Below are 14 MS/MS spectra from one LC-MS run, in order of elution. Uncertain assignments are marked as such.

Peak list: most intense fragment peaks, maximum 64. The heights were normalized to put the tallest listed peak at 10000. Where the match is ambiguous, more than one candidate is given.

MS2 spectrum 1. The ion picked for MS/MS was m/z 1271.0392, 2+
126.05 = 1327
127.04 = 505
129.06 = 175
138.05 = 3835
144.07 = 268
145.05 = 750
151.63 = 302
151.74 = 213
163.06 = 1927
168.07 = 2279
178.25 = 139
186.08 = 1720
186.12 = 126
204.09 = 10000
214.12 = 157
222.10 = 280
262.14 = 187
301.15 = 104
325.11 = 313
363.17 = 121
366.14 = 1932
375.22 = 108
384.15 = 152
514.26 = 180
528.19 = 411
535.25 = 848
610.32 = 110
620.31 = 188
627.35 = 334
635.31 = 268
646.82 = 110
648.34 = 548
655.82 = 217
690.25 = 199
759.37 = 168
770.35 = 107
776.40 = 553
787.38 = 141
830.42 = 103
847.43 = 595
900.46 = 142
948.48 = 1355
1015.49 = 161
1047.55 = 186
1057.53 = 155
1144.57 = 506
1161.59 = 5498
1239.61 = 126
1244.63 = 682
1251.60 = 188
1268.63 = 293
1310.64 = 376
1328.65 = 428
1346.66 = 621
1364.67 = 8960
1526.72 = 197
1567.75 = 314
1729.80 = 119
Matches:
* N[Glycan:HexNAc2Hex6]VTAQIC[Carbamidomethyl]IDK isolated at M+1	probable
From protein: Collagen alpha-1(VI) chain (COL6A1, P12109) | Protein's organism: Homo sapiens
Peak labels:
* 204.09 = oxonium HexNAc
* 1364.67 = Y1
* 1161.59 = Y0
* 138.05 = oxonium HexNAc fragment
* 168.07 = oxonium HexNAc-2H2O
* 366.14 = oxonium HexHexNAc
* 186.08 = oxonium HexNAc-H2O
* 948.48 = y8
* 535.25 = y4
* 847.43 = y7
* 776.40 = y6
* 648.34 = y5
* 528.19 = oxonium Hex2HexNAc
* 627.35 = b6
* 1567.75 = Y2
* 144.07 = oxonium HexNAc fragment
* 262.14 = y2
* 1047.55 = y9
* 514.26 = b5
* 759.37 = y6-NH3
* 1015.49 = b9
* 214.12 = b2
* 900.46 = b8
* 787.38 = b7
* 186.12 = a2
* 1729.80 = Y3
* 610.32 = b6-NH3
* 375.22 = y3
* 770.35 = b7-NH3
* 301.15 = TAQ internal

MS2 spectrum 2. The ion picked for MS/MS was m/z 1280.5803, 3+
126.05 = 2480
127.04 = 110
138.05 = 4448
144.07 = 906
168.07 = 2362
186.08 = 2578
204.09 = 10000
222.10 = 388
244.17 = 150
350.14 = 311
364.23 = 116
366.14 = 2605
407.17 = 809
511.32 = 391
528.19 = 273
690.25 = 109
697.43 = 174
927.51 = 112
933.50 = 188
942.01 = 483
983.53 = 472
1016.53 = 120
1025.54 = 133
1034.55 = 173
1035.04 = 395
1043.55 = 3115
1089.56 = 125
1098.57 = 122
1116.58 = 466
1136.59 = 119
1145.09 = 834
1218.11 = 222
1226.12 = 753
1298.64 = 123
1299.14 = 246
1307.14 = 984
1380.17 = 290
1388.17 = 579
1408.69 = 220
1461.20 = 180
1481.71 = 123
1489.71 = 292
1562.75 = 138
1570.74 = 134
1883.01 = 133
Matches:
* LHINHNNLTESVGPLPK, glycosylated (about 1956 Da of glycan, composition uncertain), taking the precursor as the M+1 isotope peak	probable
Peak labels:
* 204.09 = oxonium HexNAc
* 138.05 = oxonium HexNAc fragment
* 1043.55 = Y1²⁺
* 366.14 = oxonium HexHexNAc
* 186.08 = oxonium HexNAc-H2O
* 168.07 = oxonium HexNAc-2H2O
* 1307.14 = Y4²⁺
* 144.07 = oxonium HexNAc fragment
* 1145.09 = Y2²⁺
* 1226.12 = Y3²⁺
* 1388.17 = Y5²⁺
* 942.01 = Y0²⁺
* 1116.58 = Y1+Fuc²⁺
* 511.32 = y5
* 528.19 = oxonium Hex2HexNAc
* 1218.11 = Y2+Fuc²⁺
* 697.43 = y7
* 244.17 = y2
* 1883.01 = Y0
* 364.23 = b3
* 927.51 = y9

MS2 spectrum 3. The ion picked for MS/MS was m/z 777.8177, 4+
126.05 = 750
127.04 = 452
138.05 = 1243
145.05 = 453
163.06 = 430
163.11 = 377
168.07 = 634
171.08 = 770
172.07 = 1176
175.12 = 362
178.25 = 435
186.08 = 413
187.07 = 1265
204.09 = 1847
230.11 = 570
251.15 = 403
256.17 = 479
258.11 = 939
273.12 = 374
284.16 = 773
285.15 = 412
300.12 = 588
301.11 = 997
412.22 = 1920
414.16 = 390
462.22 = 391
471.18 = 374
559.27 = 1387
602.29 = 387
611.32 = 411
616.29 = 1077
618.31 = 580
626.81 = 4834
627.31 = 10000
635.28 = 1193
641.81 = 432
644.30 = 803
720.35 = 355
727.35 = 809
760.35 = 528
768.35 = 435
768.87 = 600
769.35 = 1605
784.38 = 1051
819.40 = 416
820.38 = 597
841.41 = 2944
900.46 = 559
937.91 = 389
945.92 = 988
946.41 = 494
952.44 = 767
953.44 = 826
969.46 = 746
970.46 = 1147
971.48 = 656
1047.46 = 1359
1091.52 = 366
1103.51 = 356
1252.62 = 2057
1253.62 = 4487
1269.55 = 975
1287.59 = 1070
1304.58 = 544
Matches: no peptide assigned

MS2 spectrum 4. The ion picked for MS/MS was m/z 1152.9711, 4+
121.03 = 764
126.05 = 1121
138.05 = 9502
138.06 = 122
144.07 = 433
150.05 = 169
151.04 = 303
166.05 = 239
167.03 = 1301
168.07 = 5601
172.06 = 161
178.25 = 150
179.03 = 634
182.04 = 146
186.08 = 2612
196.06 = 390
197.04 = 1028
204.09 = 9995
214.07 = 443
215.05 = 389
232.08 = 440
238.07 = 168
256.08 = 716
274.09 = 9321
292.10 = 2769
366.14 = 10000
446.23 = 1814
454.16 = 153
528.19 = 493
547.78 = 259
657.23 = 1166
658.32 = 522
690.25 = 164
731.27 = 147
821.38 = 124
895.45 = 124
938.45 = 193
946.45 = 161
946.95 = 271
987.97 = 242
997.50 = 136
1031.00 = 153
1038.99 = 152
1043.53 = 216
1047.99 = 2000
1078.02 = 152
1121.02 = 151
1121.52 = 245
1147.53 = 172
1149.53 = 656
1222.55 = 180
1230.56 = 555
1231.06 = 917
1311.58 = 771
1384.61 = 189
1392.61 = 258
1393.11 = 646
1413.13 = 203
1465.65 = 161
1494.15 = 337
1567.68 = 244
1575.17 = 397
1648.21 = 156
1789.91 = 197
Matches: unassigned

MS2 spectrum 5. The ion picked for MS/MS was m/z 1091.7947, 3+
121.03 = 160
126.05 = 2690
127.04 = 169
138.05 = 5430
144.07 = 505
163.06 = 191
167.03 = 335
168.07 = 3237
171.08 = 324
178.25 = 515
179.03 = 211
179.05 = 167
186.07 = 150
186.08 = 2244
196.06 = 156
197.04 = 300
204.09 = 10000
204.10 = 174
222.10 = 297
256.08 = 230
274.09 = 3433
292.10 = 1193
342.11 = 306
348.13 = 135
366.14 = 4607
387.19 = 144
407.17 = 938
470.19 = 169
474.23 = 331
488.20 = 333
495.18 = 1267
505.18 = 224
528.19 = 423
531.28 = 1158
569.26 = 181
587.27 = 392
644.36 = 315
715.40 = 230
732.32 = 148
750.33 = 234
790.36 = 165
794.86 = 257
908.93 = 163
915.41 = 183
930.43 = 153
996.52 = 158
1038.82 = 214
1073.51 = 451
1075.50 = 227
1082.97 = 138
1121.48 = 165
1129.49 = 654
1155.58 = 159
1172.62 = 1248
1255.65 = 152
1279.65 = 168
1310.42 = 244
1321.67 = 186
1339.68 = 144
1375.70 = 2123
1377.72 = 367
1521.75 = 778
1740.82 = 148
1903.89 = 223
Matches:
* N[Glycan:HexNAc5Hex4Fuc1NeuAc1]ETLALPAESK	probable
From protein: Target of Nesh-SH3 (ABI3BP, Q7Z7G0) | Protein's organism: Homo sapiens
Peak labels:
* 204.09 = oxonium HexNAc
* 138.05 = oxonium HexNAc fragment
* 366.14 = oxonium HexHexNAc
* 274.09 = oxonium NeuAc-H2O
* 168.07 = oxonium HexNAc-2H2O
* 186.08 = oxonium HexNAc-H2O
* 1375.70 = Y1
* 1172.62 = Y0
* 292.10 = oxonium NeuAc
* 531.28 = y5
* 1521.75 = Y1+Fuc
* 144.07 = oxonium HexNAc fragment
* 528.19 = oxonium Hex2HexNAc
* 644.36 = y6
* 715.40 = y7
* 1740.82 = Y3

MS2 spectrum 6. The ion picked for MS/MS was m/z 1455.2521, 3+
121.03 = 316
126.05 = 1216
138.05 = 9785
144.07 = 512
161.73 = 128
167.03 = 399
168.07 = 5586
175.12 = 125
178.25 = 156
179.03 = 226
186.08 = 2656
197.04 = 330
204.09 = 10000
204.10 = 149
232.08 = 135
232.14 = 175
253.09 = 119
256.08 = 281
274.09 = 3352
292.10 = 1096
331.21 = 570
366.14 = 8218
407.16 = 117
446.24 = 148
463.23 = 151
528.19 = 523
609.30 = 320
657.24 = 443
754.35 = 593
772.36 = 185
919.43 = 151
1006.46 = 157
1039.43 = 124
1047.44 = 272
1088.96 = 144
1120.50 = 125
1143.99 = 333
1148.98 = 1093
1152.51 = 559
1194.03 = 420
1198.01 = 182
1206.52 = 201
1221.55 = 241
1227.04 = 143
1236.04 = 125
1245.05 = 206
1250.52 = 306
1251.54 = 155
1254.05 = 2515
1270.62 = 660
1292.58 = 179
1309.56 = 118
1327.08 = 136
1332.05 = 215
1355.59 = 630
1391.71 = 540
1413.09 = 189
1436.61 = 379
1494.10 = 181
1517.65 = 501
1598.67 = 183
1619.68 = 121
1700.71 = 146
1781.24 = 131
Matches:
* LPHDC[Carbamidomethyl]FQN[Glycan:HexNAc4Hex5Fuc1NeuAc1]ATNSFYYDVGR	probable
From protein: Cartilage intermediate layer protein 1 (CILP, O75339) | Protein's organism: Homo sapiens
Peak labels:
* 204.09 = oxonium HexNAc
* 138.05 = oxonium HexNAc fragment
* 366.14 = oxonium HexHexNAc
* 168.07 = oxonium HexNAc-2H2O
* 274.09 = oxonium NeuAc-H2O
* 186.08 = oxonium HexNAc-H2O
* 1254.05 = Y1²⁺
* 292.10 = oxonium NeuAc
* 1355.59 = Y2²⁺
* 754.35 = y6-H2O
* 331.21 = y3
* 1152.51 = Y0²⁺
* 528.19 = oxonium Hex2HexNAc
* 144.07 = oxonium HexNAc fragment
* 657.24 = oxonium HexHexNAcNeuAc
* 1436.61 = Y3²⁺
* 609.30 = y5
* 1047.44 = y17²⁺
* 1221.55 = y10
* 772.36 = y6
* 1598.67 = Y5²⁺
* 1292.58 = y11
* 232.14 = y2
* 1006.46 = y8
* 463.23 = b4
* 919.43 = y7
* 446.24 = y4
* 1327.08 = Y1+Fuc²⁺
* 175.12 = y1
* 1120.50 = y9
* 253.09 = HD internal

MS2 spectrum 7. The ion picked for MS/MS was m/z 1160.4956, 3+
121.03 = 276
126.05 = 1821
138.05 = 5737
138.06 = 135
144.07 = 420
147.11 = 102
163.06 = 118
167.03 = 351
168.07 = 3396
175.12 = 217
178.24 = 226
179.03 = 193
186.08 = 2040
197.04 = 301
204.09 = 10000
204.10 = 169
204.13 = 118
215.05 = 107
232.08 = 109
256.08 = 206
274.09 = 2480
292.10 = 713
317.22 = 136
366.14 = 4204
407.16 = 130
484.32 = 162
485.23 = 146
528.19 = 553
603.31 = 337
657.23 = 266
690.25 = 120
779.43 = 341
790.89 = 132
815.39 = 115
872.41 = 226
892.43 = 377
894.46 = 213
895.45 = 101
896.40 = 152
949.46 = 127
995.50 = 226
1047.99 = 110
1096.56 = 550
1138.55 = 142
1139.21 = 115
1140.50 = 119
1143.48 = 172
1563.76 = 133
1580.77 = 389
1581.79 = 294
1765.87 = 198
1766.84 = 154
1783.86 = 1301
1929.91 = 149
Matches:
* EAGN[Glycan:HexNAc4Hex4Fuc1NeuAc1]ITTDGYEILGK isolated at M+1	probable
From protein: Collagen alpha-1(XII) chain (COL12A1, Q99715) | Protein's organism: Homo sapiens
Peak labels:
* 204.09 = oxonium HexNAc
* 138.05 = oxonium HexNAc fragment
* 366.14 = oxonium HexHexNAc
* 168.07 = oxonium HexNAc-2H2O
* 274.09 = oxonium NeuAc-H2O
* 186.08 = oxonium HexNAc-H2O
* 1783.86 = Y1
* 292.10 = oxonium NeuAc
* 528.19 = oxonium Hex2HexNAc
* 1096.56 = y10
* 144.07 = oxonium HexNAc fragment
* 1580.77 = Y0
* 892.43 = Y1²⁺
* 779.43 = y7
* 657.23 = oxonium HexHexNAcNeuAc
* 995.50 = y9
* 894.46 = y8
* 1929.91 = Y1+Fuc
* 485.23 = b5
* 317.22 = y3
* 790.89 = Y0²⁺
* 204.13 = y2
* 147.11 = y1

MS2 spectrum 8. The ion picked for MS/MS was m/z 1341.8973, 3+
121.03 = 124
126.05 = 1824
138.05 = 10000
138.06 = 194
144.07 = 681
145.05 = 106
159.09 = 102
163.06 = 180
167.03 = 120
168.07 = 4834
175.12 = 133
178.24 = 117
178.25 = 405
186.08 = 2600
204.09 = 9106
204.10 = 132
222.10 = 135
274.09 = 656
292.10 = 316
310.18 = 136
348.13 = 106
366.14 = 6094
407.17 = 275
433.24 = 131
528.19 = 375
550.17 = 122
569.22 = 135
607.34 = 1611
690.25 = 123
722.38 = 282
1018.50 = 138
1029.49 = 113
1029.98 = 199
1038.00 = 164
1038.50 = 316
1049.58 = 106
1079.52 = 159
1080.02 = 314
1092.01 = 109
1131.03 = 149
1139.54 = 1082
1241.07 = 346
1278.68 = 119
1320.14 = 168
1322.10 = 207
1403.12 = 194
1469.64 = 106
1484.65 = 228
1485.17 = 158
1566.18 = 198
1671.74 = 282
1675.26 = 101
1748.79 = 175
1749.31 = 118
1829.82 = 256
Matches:
* YFWYHNDTLLDPSLYK with an N-glycan of about 1947 Da, composition not settled, taking the precursor as the M+2 isotope peak	probable
Peak labels:
* 138.05 = oxonium HexNAc fragment
* 204.09 = oxonium HexNAc
* 366.14 = oxonium HexHexNAc
* 168.07 = oxonium HexNAc-2H2O
* 186.08 = oxonium HexNAc-H2O
* 607.34 = y5
* 1139.54 = Y1²⁺
* 144.07 = oxonium HexNAc fragment
* 528.19 = oxonium Hex2HexNAc
* 1241.07 = Y2²⁺
* 1038.50 = Y0²⁺ isotope
* 722.38 = y6
* 1322.10 = Y3²⁺
* 1403.12 = Y4²⁺
* 1748.79 = b14-NH3
* 1038.00 = Y0²⁺
* 310.18 = y2
* 1278.68 = y11
* 1049.58 = y9
* 159.09 = imm W

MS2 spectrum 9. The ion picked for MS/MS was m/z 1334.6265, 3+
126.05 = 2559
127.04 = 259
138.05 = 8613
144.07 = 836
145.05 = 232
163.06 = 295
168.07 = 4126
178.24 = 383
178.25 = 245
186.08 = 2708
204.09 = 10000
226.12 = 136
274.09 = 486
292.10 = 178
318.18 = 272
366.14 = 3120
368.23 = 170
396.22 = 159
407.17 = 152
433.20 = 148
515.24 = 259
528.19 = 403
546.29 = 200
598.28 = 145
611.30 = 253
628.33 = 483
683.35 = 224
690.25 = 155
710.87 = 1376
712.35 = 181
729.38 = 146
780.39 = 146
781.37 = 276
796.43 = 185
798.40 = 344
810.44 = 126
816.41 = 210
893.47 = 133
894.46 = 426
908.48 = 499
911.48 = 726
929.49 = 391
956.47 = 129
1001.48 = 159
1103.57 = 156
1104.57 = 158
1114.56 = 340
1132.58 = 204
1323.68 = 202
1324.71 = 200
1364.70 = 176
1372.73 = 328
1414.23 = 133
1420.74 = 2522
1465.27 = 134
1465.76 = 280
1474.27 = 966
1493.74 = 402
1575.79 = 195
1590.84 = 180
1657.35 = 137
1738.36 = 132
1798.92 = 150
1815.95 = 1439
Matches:
* IADTNITSIPQGLPPSLTELHLDGNK plus an N-glycan near 1257 Da; its composition is open	probable
Peak labels:
* 204.09 = oxonium HexNAc
* 138.05 = oxonium HexNAc fragment
* 168.07 = oxonium HexNAc-2H2O
* 366.14 = oxonium HexHexNAc
* 186.08 = oxonium HexNAc-H2O
* 1420.74 = y13
* 1815.95 = y17
* 710.87 = y13²⁺
* 1474.27 = Y1²⁺
* 144.07 = oxonium HexNAc fragment
* 911.48 = b9-H2O
* 908.48 = y17²⁺
* 628.33 = b6
* 528.19 = oxonium Hex2HexNAc
* 929.49 = b9
* 798.40 = b8-H2O
* 1372.73 = Y0²⁺
* 318.18 = y3
* 515.24 = b5
* 611.30 = b6-NH3
* 683.35 = y6
* 816.41 = b8
* 1323.68 = y12
* 1324.71 = b13
* 546.29 = y5
* 1575.79 = Y2²⁺
* 796.43 = y7
* 712.35 = b7-NH3
* 1590.84 = y15
* 396.22 = IPQG internal
* 1798.92 = y17-NH3
* 433.20 = y4
* 729.38 = b7
* 226.12 = PQ internal

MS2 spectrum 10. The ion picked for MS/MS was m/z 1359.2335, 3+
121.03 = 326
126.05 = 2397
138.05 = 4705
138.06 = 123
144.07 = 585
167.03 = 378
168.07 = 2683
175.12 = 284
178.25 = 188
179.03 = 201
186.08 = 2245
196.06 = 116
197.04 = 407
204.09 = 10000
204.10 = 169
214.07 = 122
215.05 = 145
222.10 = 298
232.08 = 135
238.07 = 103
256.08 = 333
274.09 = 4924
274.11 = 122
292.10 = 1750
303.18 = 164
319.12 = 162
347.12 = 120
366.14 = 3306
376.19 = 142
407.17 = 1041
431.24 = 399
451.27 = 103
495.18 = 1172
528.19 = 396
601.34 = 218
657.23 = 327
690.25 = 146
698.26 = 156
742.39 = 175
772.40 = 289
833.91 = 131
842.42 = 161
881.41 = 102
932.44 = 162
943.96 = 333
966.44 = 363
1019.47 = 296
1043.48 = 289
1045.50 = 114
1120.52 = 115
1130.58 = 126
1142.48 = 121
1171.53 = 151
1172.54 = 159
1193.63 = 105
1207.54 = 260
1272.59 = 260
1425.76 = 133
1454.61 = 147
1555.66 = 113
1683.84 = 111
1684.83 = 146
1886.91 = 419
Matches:
* LANLTQGEDQYYLR, glycosylated (about 2392 Da of glycan, composition uncertain)	probable
Peak labels:
* 204.09 = oxonium HexNAc
* 274.09 = oxonium NeuAc-H2O
* 138.05 = oxonium HexNAc fragment
* 366.14 = oxonium HexHexNAc
* 168.07 = oxonium HexNAc-2H2O
* 186.08 = oxonium HexNAc-H2O
* 292.10 = oxonium NeuAc
* 144.07 = oxonium HexNAc fragment
* 1886.91 = Y1
* 528.19 = oxonium Hex2HexNAc
* 943.96 = Y1²⁺
* 657.23 = oxonium HexHexNAcNeuAc
* 1043.48 = y8
* 175.12 = y1
* 1207.54 = Y4²⁺
* 1272.59 = y10
* 742.39 = y5
* 842.42 = Y0²⁺
* 1172.54 = y9 isotope
* 1171.53 = y9
* 1045.50 = Y2²⁺
* 1683.84 = Y0
* 451.27 = y3

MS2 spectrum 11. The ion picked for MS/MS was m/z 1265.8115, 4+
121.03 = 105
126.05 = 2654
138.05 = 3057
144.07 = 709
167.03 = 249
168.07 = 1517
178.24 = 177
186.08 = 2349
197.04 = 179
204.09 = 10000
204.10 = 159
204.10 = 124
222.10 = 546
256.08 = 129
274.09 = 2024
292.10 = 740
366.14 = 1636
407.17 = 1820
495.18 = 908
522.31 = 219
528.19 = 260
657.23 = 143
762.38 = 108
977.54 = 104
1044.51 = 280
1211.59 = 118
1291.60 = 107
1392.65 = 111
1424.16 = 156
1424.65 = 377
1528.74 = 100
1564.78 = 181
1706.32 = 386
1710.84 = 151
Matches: unknown

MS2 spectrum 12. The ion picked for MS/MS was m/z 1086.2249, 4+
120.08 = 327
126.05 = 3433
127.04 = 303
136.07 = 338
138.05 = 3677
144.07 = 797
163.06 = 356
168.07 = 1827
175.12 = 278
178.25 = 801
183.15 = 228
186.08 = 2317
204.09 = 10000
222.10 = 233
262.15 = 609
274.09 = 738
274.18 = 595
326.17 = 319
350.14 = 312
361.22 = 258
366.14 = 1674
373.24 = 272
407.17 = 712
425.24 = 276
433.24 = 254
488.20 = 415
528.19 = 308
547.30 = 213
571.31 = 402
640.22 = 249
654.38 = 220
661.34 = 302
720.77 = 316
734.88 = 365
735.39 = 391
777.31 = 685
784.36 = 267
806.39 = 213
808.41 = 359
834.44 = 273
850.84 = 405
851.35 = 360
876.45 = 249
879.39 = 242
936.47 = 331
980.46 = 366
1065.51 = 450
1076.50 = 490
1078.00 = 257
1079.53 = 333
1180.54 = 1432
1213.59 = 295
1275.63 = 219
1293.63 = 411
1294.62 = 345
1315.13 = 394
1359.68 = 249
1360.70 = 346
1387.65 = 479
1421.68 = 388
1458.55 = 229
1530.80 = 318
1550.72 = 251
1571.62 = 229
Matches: not identified

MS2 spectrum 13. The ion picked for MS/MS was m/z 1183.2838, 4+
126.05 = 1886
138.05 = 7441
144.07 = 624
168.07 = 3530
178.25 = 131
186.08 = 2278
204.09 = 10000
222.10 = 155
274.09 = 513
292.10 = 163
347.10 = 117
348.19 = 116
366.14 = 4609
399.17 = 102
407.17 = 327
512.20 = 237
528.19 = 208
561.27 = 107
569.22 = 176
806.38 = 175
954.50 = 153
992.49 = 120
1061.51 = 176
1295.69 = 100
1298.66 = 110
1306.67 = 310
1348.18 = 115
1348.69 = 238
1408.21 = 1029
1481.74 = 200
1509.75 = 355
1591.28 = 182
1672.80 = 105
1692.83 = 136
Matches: no peptide assigned

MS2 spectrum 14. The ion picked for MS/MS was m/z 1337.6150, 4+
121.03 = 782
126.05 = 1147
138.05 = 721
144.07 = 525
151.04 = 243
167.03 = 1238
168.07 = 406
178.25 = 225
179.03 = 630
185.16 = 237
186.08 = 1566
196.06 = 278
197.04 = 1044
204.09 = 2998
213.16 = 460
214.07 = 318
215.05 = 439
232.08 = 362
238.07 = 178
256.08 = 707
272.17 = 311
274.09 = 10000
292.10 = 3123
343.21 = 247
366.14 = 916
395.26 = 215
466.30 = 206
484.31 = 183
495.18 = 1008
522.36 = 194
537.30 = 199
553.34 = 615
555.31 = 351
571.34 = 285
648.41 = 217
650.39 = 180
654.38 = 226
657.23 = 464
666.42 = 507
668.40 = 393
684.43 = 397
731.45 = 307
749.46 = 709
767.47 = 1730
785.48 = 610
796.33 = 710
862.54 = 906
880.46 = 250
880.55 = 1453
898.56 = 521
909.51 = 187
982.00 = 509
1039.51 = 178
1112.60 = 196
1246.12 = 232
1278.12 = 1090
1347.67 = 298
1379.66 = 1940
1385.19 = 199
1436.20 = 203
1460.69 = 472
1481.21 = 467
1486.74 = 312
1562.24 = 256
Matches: no reliable match

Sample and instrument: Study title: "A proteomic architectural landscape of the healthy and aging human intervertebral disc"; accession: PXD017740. Organism of origin: Homo sapiens. Sample conditions: material: intervertebral disc; extract: 4M guanidine hydrochloride extract, tryptic peptides; fraction: high pH reversed-phase fraction 2. The sample was digested using trypsin. Acquisition: HCD on Orbitrap Fusion Lumos.